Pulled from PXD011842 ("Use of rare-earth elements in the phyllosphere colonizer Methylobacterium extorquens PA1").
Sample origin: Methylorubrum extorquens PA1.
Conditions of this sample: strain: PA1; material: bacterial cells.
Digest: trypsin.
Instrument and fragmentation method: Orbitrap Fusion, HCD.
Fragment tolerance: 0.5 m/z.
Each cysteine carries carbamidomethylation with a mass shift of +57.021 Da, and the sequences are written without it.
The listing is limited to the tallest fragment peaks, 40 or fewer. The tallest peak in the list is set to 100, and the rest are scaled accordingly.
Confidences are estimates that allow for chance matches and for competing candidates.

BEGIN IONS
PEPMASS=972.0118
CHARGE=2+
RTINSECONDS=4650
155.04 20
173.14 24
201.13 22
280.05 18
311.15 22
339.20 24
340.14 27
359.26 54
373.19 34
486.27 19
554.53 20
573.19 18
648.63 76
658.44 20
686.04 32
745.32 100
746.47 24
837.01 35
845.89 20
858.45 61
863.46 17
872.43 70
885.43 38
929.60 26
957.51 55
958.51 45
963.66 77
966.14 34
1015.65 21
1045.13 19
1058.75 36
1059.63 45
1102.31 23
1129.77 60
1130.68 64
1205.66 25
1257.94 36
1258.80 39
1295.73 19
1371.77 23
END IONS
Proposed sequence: AEAGEDLKAEAGTLLDLAR (prob. 90%)
Elemental formula: C82H139N23O31 | Calculated monoisotopic mass: 1942.0007 Da | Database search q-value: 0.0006 | Protein match: Chaperone protein HtpG (htpG, A9W1H7) | Position in protein: 576-594 | Organism: Methylorubrum extorquens
Ion assignments: 359.26 y3, 858.45 y8, 929.60 y9, 1058.75 y10, 1129.77 y11, 1257.94 y12, 686.04 y13^2, 872.43 y17^2, 201.13 b2, 573.19 b6, 885.43 b9, 311.15 b4-H2O, 173.14 a2, 658.44 a7